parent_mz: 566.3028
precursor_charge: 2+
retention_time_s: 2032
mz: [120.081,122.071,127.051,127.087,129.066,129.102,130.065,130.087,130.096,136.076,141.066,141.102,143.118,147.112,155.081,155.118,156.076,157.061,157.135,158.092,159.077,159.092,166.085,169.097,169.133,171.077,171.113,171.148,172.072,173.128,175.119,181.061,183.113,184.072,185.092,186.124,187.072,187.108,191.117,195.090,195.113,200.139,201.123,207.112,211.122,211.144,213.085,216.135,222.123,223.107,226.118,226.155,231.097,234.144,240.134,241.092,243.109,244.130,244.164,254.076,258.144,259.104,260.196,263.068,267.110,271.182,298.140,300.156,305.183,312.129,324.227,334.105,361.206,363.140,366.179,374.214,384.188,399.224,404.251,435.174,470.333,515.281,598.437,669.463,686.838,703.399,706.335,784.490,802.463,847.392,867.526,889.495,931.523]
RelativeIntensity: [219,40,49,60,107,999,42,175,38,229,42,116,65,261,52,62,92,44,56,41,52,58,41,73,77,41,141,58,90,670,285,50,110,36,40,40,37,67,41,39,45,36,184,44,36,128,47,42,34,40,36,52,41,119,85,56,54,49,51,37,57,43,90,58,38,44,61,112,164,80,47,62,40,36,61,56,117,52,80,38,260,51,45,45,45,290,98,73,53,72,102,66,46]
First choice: AGNSVGLEVASK [99%]
Modified residues: none
Intensity explained: 29%
Measured neutral mass: 1130.591 Da
Residues whose order the peaks leave open: A1-G2, G6-E8
Identified fragments: {"b2+": 129.07, "y1-H2O+": 129.10, "y1-NH3+": 130.09, "y1+": 147.11, "y2-H2O+": 216.14, "y2+": 234.14, "b3+": 243.11, "y3+": 305.18, "b4-H2O+": 312.13, "y4+": 404.25, "y5-H2O+": 515.28, "y7+": 703.40, "y8+": 802.46, "y9+": 889.50}

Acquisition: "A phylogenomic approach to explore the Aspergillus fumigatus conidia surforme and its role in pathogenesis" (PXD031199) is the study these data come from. Recorded for this sample: material: conidial surface peptides (trypsin shaving); medium: potato dextrose agar. The protease used was trypsin. Instrument | Q Exactive HF.